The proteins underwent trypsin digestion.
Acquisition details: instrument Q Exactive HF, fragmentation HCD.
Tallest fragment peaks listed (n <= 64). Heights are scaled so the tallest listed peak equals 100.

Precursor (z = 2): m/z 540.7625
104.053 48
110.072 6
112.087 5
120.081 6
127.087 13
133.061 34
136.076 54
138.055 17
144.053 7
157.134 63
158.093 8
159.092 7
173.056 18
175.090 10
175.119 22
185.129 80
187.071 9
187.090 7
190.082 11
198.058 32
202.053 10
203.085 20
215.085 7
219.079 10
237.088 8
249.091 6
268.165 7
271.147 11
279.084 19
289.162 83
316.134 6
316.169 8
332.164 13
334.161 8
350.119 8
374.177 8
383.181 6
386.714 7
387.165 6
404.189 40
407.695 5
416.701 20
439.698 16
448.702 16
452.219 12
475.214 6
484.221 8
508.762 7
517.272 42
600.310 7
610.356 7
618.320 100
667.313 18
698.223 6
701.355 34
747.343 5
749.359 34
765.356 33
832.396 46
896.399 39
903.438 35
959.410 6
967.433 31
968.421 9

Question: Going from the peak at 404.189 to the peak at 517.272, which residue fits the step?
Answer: The spacing comes out at 113.083. That corresponds to leucine or isoleucine (L/I), residue mass 113.084.

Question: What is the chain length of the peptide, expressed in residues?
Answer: Its length is 10 residues.

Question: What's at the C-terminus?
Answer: R = arginine.

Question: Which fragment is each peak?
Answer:
ion	m/z
imm M	104.053
imm R-NH3	112.087
a2	157.134
y1-NH3	158.093
DG internal	173.056
AM-CO internal	175.090
y1	175.119
b2	185.129
AM internal	203.085
M(ox)T internal	249.091
MM(ox) internal	279.084
y3	289.162
b3	316.169
AMM(ox) internal	350.119
y7-H2O(2+)	374.177
y7(2+)	383.181
y4-NH3	387.165
y4	404.189
y8-CH4SO(2+)	416.701
y8-H2O(2+)	439.698
y8(2+)	448.702
y9-CH4SO(2+)	452.219
y9-H2O(2+)	475.214
y9(2+)	484.221
precursor-CH4SO(2+)	508.762
y5	517.272
y6-H2O	600.310
y6	618.320
y7-CH4SO	701.355
y7-H2O	747.343
y7	765.356
y8-CH4SO	832.396
y8	896.399
y9-CH4SO	903.438
y9	967.433

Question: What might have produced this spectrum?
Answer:
* IAMM(ox)TLDGGR 0.85
* IAM(ox)MTLDGGR 0.10
Too few site-determining ions to place the modification firmly.

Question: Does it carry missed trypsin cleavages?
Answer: No missed sites.